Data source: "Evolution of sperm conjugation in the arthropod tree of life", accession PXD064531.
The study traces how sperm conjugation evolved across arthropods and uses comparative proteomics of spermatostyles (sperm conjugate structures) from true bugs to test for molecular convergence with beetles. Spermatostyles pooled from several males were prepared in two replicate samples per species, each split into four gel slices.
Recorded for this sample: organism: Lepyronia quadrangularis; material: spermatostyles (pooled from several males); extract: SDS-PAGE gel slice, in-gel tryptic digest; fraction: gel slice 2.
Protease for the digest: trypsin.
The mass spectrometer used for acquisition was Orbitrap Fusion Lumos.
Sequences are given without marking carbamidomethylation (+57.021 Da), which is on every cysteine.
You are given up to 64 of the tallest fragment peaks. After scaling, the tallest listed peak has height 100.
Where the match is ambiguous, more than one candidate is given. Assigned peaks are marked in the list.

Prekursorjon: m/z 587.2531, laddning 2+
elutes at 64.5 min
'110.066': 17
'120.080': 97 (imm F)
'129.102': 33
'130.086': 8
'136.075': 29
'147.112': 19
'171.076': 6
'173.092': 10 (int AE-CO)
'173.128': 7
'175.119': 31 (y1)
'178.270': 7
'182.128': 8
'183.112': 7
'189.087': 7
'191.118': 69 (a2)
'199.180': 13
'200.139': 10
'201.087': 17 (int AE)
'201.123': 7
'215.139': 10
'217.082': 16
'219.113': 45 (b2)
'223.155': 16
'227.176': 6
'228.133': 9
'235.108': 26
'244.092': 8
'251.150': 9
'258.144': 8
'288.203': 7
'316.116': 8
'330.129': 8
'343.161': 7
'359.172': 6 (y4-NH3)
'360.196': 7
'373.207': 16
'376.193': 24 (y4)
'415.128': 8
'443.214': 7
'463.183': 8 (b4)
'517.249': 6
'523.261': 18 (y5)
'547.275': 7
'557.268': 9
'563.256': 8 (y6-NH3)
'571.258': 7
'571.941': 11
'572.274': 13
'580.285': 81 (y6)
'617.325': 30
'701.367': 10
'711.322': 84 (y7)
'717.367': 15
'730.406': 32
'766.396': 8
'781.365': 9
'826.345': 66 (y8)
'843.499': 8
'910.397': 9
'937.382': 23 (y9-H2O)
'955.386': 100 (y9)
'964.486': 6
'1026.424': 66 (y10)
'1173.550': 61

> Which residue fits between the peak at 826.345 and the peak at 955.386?
The two peaks differ by 129.041; this matches glutamate (E), residue mass 129.043.

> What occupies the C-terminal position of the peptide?
That is arginine (R).

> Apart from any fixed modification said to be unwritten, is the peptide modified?
Negative.

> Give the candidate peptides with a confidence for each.
FAEDMGFGGSR 0.99

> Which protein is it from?
AAA+ ATPase domain-containing protein (g.36594, A0A1B6F584, Cuerna arida), residues 2392 to 2402.

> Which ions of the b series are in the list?
b2 and b4.